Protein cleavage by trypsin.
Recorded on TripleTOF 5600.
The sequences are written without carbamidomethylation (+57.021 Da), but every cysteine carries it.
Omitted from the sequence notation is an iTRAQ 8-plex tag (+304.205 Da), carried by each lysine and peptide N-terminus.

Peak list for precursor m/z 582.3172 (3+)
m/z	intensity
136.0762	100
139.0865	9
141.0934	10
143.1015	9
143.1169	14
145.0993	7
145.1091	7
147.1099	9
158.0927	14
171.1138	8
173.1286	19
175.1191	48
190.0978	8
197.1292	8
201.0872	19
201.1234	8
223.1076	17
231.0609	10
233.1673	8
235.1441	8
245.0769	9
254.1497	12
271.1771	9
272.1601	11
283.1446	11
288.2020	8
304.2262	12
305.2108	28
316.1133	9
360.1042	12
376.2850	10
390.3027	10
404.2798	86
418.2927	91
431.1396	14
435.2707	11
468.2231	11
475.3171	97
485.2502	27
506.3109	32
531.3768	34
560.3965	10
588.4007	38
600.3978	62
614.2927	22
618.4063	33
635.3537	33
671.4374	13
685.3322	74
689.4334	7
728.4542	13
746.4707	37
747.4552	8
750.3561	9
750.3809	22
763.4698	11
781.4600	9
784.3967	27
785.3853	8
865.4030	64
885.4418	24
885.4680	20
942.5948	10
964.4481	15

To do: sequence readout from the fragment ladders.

The precursor ion at m/z 582.3172 carries charge 3+, so its neutral mass is 1743.930 Da.

y series | from C-terminus | start H2O + H+ (19.018):
y1 175.1191: +156.1013 = R
y2 288.2020: +113.0829 = L/I
y3 435.2707: +147.0687 = F
y4 506.3109: +71.0402 = A
y5 635.3537: +129.0428 = E
y6 750.3809: +115.0272 = D
y7 865.4030: +115.0221 = D
From the last y ion to the intact peptide (MH+): 879.53 = unidentified residues

Take a proton (1.007) as the start and read the b series from the N-terminus:
b1 418.2927: +417.2854 = L/I with the terminal +304.21
b2 531.3768: +113.0841 = L/I
b3 618.4063: +87.0295 = S

The complement of y 865.4030 lies 262.14 from b 618.4063: a gap that could be V + Y

Combined: LLS<gap 262.14>DDEAFLR. These steps give only the mass of each gap. Read L as L or I.

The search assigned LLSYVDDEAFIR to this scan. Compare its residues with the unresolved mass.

262.14 = YV (calculated 262.132)
Peptide mass: 1743.935 Da (calculated).

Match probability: 0.99
Fragment ions: y1 (175.1191); y2 (288.2020); y3 (435.2707); y4 (506.3109); y5 (635.3537); y6 (750.3809); y7 (865.4030); b1 (418.2927); b2 (531.3768); b3 (618.4063); y1-NH3 (158.0927); y2-NH3 (271.1771); b3-H2O (600.3978); b4-H2O (763.4698); a1 (390.3027); internal-LS-CO (173.1286); internal-EA (201.0872); internal-LS (201.1234); internal-DD (231.0609); internal-DE (245.0769); internal-DEA (316.1133); internal-DDE (360.1042); internal-DDEA (431.1396); Imm-Y (136.0762); intact tag (305.2108)